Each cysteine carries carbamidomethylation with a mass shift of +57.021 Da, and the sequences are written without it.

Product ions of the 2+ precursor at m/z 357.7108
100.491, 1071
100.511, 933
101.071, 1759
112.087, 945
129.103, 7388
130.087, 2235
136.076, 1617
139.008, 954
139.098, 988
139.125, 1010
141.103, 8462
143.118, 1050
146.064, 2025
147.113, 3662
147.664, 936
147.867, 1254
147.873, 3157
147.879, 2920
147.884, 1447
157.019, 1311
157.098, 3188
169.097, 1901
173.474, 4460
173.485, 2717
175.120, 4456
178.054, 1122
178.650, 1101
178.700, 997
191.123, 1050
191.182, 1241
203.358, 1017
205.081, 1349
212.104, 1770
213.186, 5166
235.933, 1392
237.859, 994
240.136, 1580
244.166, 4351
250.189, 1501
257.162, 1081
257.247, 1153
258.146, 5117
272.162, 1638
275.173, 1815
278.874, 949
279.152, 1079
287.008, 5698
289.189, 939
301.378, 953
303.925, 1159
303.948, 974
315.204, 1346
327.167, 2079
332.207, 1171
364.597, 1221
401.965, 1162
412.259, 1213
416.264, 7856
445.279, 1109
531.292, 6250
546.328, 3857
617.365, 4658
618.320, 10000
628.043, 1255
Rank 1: PATGLQK
Confidence in the match: firm, 99%
Other candidates: -
Modifications: none | Molecular formula: C31H55N9O10 | Calculated mass: 713.4072 Da | Mass error: -0.2 ppm | Explained intensity: 31% | Neutral mass: 713.407 Da
Ion assignments: 147.113 [y1 +K]; 275.173 [y2 +Q]; 445.279 [y4 +GL]; 546.328 [y5 +T]; 617.365 [y6 +A]; 169.097 [b2 +PA]; 327.167 [b4 +TG]; 129.103 [y1-H2O]; 130.087 [y1-NH3]; 257.162 [y2-H2O]; 258.146 [y2-NH3]; 141.103 [a2]; 272.162 [int TGL]; 101.071 [immonium Q]

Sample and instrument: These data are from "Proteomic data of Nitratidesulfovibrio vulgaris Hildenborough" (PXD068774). The sample under study is from Nitratidesulfovibrio vulgaris str. Hildenborough. Conditions of this sample: strain: Hildenborough DSM 644; material: whole cell pellet; treatment: no sulfamethoxazole; dose: 0 µM; medium: hydrogen, acetate, sulfate; time: day 31, late stationary phase; extract: tryptic digest of crude extract. The digestion used trypsin. The fragmentation method was HCD, and the measurements were made on Orbitrap Fusion.